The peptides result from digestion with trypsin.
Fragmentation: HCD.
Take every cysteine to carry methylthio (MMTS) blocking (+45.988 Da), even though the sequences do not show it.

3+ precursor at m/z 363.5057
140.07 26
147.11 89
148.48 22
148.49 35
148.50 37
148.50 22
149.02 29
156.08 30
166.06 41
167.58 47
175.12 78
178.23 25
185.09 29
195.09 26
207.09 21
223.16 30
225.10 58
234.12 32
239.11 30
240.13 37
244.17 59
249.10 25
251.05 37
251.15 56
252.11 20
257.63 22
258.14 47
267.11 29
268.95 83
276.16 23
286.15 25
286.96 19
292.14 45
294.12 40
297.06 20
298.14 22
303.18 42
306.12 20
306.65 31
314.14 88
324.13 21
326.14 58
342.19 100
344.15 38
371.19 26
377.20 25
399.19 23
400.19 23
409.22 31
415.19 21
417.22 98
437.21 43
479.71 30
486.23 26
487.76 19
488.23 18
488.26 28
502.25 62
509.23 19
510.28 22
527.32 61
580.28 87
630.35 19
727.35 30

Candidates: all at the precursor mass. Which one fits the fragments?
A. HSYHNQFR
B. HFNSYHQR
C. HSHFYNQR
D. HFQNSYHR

Choose C, HSHFYNQR.

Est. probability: 99%
Identified fragments: y(1) 175.12 | b(2)-H2O 207.09 | b(2) 225.10 | y(2)-NH3 286.15 | y(2) 303.18 | b(3)-H2O 344.15 | y(3)-NH3 400.19 | y(3) 417.22 | b(4) 509.23 | y(4) 580.28 | y(5) 727.35